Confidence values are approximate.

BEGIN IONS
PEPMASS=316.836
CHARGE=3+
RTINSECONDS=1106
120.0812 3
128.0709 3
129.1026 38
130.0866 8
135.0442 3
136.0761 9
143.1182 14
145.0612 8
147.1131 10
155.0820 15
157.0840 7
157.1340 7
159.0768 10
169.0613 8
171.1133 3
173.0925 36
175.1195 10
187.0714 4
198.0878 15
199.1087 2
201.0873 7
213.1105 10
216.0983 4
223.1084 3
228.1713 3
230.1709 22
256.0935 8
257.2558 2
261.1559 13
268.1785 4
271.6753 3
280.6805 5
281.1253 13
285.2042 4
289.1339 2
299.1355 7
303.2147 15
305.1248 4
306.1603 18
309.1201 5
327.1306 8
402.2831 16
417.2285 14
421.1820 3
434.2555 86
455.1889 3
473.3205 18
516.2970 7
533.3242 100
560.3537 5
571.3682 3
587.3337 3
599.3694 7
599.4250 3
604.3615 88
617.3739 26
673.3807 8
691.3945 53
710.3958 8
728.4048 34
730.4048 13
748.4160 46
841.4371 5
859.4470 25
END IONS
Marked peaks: 533.32 y4 | 604.36 y5 | 434.26 y3 | 691.39 y6 | 748.42 y7 | 173.09 a2 | 859.45 y8-H2O | 306.16 y2 | 198.09 internal-GSA-H2O | 417.23 y3-NH3 | 143.12 internal-AV-CO | 730.40 y7-H2O | 159.08 internal-SA | 169.06 internal-EG-H2O | 327.13 b4-H2O | 145.06 internal-GS | 673.38 y6-H2O | 201.09 b2 | 516.30 y4-NH3 | 285.20 internal-KR | 187.07 internal-EG | 216.10 internal-GSA | 171.11 internal-AV | 228.17 internal-VK | 587.33 y5-NH3 | 289.13 y2-NH3
Candidates, best first:
1. AEGSAVKRM (99%)
Modified residues: none
Chemical formula: C38H69N13O13S
Calculated monoisotopic mass: 947.4859 Da
Backbone bonds with an ion: 6 of 8
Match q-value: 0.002
Protein: Myocyte-specific enhancer factor 2D (MEF2D, Q14814)
Organism: Homo sapiens

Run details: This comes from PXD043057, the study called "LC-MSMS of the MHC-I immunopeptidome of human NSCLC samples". Taxon: Homo sapiens. The sample: material: lung tumor tissue; clinical group: non-small cell lung carcinoma; extract: MHC class I immunoprecipitation (W6/32), eluted peptides. Data were acquired on peptides that had not been treated with a protease. MS instrument: orbitrap.